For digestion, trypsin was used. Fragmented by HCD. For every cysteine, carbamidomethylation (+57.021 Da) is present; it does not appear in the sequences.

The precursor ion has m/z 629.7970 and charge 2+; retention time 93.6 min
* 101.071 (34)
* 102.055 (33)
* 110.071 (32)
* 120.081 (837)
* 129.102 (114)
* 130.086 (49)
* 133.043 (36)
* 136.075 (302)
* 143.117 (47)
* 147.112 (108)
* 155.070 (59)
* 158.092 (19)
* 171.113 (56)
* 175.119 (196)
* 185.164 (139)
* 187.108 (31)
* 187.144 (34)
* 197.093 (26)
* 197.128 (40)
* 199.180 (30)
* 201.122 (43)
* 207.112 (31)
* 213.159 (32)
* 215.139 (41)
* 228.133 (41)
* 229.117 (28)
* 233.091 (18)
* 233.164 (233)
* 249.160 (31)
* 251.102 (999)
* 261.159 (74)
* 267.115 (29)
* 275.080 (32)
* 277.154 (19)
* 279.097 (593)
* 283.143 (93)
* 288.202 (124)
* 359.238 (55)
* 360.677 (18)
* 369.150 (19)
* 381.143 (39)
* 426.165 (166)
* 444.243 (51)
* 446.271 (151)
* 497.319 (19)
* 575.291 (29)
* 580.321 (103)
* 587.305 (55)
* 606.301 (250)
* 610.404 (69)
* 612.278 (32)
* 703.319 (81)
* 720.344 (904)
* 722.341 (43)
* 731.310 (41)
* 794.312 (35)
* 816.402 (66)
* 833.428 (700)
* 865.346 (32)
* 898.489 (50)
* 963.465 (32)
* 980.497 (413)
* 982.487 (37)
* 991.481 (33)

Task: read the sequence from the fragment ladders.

The 2+ precursor at m/z 629.7970 corresponds to a neutral mass of 1257.579 Da.

y ladder from the C-terminus, baseline water + proton = 19.018:
y1 175.119: +156.101 = R
y2 288.202: +113.083 = L/I
y3 359.238: +71.036 = A
y4 446.271: +87.033 = S
y5 606.301: +160.030 = C(+57.02)
y6 720.344: +114.043 = N
y7 833.428: +113.084 = L/I
y8 980.497: +147.069 = F
Last y -> MH+ (whole peptide): 278.09 = a gap that fits D + Y, or F + M, or M + M(+15.99) (order open)

The b ladder begins at 1.007 (a proton) and is read from the N-terminus:
b2 279.097: +278.090 = a gap that fits D + Y, or F + M, or M + M(+15.99) (order open)
b3 426.165: +147.068 = F

Result: <278.090>FLNCSALR, incomplete where a mass is shown. L stands for leucine or isoleucine, which have the same mass.

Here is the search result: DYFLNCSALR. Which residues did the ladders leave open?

- DY: calculated 278.090, observed 278.090
Calculated mass 1257.581 Da; observed 1257.579 Da.

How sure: 0.99
Explained peaks:
175.119 → y(1)
288.202 → y(2)
359.238 → y(3)
446.271 → y(4)
606.301 → y(5)
720.344 → y(6)
360.677 → y(6)++
833.428 → y(7)
980.497 → y(8)
279.097 → b(2)
426.165 → b(3)
158.092 → y(1)-NH3
703.319 → y(6)-NH3
816.402 → y(7)-NH3
963.465 → y(8)-NH3
251.102 → a(2)
228.133 → int LN
233.164 → int FL-CO
261.159 → int FL
275.080 → int NC
120.081 → imm. F
133.043 → imm. C(cam)
136.075 → imm. Y